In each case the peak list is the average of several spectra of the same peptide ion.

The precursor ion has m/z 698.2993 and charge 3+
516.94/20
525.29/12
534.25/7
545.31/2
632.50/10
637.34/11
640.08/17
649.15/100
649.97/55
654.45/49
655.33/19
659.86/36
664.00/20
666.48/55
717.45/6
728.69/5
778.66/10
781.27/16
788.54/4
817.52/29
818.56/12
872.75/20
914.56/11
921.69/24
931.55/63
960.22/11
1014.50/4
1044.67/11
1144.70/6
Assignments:
654.45,y5
817.52,y6
931.55,y7
1044.67,y8
921.69,y15(2+)
534.25,b4
525.29,b9(2+)
960.22,b16(2+)
637.34,y5-NH3
914.56,y7-NH3
872.75,y15-H3PO4(2+)
717.45,b6-NH3
655.33,y5 iso1
818.56,y6 iso1
ID: NHS(ph)DSINNSINYNDIHR
Estimated probability: 0.45
Other possibilities: NHSDS(ph)INNSINYNDIHR 0.35; NHSDSINNS(ph)INYNDIHR 0.15

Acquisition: Organism: Plasmodium falciparum. Fragmentation was carried out by CID. MS2 resolution: low (0.5 m/z tolerance).